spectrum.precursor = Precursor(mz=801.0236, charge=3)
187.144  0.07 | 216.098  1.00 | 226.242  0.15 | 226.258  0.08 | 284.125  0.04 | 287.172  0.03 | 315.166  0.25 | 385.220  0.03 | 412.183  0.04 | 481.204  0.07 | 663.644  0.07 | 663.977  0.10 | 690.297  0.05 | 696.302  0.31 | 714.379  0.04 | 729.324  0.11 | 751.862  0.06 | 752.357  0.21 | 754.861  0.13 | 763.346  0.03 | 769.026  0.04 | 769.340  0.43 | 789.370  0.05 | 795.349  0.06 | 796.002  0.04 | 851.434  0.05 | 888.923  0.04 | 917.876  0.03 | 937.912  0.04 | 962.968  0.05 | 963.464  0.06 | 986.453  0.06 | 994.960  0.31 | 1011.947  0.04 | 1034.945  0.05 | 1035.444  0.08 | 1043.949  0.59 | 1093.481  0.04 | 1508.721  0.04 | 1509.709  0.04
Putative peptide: TNVPDAQS(ph)PGEM(ox)NLHTVETHK [high]
Mods: phosphorylation on S8 and oxidation on M12; Error: +3.0 ppm; Share of listed intensity explained: 67%; Cleavages seen: 7 of 20; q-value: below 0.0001; Neutral mass: 2400.049 Da
Peak annotations:
187.144  0.07 (none) | 216.098  1.00 (b2) | 226.242  0.15 (none) | 226.258  0.08 (none) | 284.125  0.04 (int(PDA)) | 287.172  0.03 (a3) | 315.166  0.25 (b3) | 385.220  0.03 (y3) | 412.183  0.04 (int(PDAQ)) | 481.204  0.07 (none) | 663.644  0.07 (none) | 663.977  0.10 (none) | 690.297  0.05 (none) | 696.302  0.31 (y18³⁺) | 714.379  0.04 (y6) | 729.324  0.11 (y19³⁺) | 751.862  0.06 (none) | 752.357  0.21 (none) | 754.861  0.13 (y13²⁺) | 763.346  0.03 (none) | 769.026  0.04 (none) | 769.340  0.43 (none) | 789.370  0.05 (y14-H3PO4²⁺) | 795.349  0.06 (parent-NH3³⁺) | 796.002  0.04 (none) | 851.434  0.05 (y7) | 888.923  0.04 (y16-H3PO4²⁺) | 917.876  0.03 (none) | 937.912  0.04 (y16²⁺) | 962.968  0.05 (none) | 963.464  0.06 (none) | 986.453  0.06 (none) | 994.960  0.31 (y18-H3PO4²⁺) | 1011.947  0.04 (y18-CH4SO²⁺) | 1034.945  0.05 (y18-H2O²⁺) | 1035.444  0.08 (y18-NH3²⁺) | 1043.949  0.59 (y18²⁺) | 1093.481  0.04 (y19²⁺) | 1508.721  0.04 (y13) | 1509.709  0.04 (none)

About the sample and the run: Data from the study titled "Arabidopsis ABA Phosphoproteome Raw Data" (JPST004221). Sample origin: Arabidopsis thaliana. Conditions of this sample: strain: Col-0; genotype: wild type; material: root; treatment: abscisic acid (ABA); dose: 50 µM; time: 0 min; extract: phosphopeptide enrichment (HAMMOC). Proteins were cut into peptides with trypsin. Fragmentation was carried out by HCD, with Q Exactive as the instrument.